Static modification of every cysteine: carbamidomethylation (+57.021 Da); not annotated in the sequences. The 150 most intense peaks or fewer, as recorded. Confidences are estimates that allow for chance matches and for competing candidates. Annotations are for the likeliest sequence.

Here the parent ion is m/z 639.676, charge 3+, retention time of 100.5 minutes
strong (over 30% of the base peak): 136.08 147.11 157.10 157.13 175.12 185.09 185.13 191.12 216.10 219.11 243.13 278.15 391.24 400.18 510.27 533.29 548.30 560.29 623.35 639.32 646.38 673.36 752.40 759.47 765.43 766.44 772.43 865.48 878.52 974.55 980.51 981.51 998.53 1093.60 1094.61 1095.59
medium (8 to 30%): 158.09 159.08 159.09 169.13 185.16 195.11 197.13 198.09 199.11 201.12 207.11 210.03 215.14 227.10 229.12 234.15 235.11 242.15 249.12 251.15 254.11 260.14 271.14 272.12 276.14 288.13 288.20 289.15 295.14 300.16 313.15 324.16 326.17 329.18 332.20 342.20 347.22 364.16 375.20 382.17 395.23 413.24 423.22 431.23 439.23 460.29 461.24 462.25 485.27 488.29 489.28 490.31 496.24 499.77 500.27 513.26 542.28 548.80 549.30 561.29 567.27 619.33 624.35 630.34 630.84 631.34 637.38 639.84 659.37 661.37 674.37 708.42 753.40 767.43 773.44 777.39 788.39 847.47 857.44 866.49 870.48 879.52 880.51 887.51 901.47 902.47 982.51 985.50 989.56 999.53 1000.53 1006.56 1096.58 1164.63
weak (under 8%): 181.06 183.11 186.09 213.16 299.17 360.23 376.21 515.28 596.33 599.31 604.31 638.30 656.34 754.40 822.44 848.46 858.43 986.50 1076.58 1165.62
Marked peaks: 175.12 is y1 +R | 431.23 is y3 +QQ | 560.29 is y4 +E | 673.36 is y5 +L | 772.43 is y6 +V | 901.47 is y7 +E | 998.53 is y8 +P | 499.77 is y8^2 | 1095.59 is y9 +P | 548.30 is y9^2 | 219.11 is b2 +AF | 332.20 is b3 +L | 461.24 is b4 +E | 822.44 is b7 +VVY | 158.09 is y1-17 | 191.12 is a2 | 324.16 is internal-PPE | 326.17 is internal-PEV | 342.20 is internal-LEV | 423.22 is internal-PPEV | 136.08 is Y immonium | 500.27 is y8^2 13C | 548.80 is y9^2 13C | 549.30 is y9^2 13C2 | 561.29 is y4 13C | 674.37 is y5 13C | 773.44 is y6 13C | 902.47 is y7 13C | 999.53 is y8 13C
Proposed sequence: AFLEVVYPPEVLEQQR [99%]
Monoisotopic mass: 1916.0044 Da | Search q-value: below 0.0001 | Stretches of unproven order: A1-F2, V5-Y7
Another precursor seems to contribute: GTFSQIIADLSK (2+), giving 147.11 is y1 | 159.08 is b2 | 234.15 is y2 | 462.25 is y4 | 533.29 is y5 | 646.38 is y6 | 759.47 is y7 | 974.55 is y9

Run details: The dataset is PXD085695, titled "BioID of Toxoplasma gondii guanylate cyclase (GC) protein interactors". Sample species: Toxoplasma gondii RH. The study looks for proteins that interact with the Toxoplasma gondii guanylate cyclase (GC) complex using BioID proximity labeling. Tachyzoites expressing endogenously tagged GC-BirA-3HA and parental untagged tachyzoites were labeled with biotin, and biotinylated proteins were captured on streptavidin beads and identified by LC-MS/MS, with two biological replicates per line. Sample details: strain: RH; material: tachyzoites (purified from human foreskin fibroblasts); treatment: biotin 160 µM; time: 18 h; medium: D10 medium on human foreskin fibroblasts; extract: streptavidin pull-down of biotinylated proteins, on-bead trypsin digest. Protein cleavage by trypsin. The spectra were recorded on Q Exactive.